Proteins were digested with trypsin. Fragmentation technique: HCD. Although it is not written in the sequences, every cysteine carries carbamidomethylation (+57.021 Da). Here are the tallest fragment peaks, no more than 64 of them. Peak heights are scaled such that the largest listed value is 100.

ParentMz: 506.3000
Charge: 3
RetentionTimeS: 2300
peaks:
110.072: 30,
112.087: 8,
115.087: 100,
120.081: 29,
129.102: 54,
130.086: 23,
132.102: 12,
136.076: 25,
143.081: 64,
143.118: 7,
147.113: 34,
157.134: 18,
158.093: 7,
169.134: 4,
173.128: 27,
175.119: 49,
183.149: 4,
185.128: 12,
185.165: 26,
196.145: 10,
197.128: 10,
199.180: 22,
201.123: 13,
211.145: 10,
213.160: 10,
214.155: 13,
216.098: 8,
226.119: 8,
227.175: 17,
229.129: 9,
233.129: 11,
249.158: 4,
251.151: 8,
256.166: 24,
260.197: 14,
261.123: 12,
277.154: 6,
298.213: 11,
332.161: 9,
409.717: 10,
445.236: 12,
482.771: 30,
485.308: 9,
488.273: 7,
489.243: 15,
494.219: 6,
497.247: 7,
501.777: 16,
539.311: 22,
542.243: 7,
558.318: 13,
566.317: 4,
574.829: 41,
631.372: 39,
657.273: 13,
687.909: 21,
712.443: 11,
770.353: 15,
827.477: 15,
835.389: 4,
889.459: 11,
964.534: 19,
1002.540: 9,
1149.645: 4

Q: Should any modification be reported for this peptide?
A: Yes, as follows: carbamylation on the N-terminus.

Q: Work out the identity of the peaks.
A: 147.113 y1; 260.197 y2; 485.308 y4; 712.443 y6; 827.477 y7; 964.534 y8; 482.771 y8^2+; 539.311 y9^2+; 574.829 y10^2+; 631.372 y11^2+; 687.909 y12^2+; 143.081 b1; 256.166 b2; 129.102 y1-H2O; 130.086 y1-NH3; 566.317 y10-NH3^2+; 115.087 a1; 157.134 int LA-CO; 185.128 int LA; 199.180 int LL-CO; 226.119 int PQ; 227.175 int LL; 251.151 int LH; 298.213 int LLA; 110.072 imm. H; 112.087 imm. R-NH3

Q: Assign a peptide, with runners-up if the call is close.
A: [+43.0058]-VLLALHDRAPQLK
Confidence: probable, 90%

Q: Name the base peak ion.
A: The ion a1 gives the peak at m/z 115.087; it corresponds to the first residue (V), charge 1+, minus CO.

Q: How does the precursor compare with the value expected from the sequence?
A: The error is -6.8 ppm relative to the theoretical m/z of 506.3035.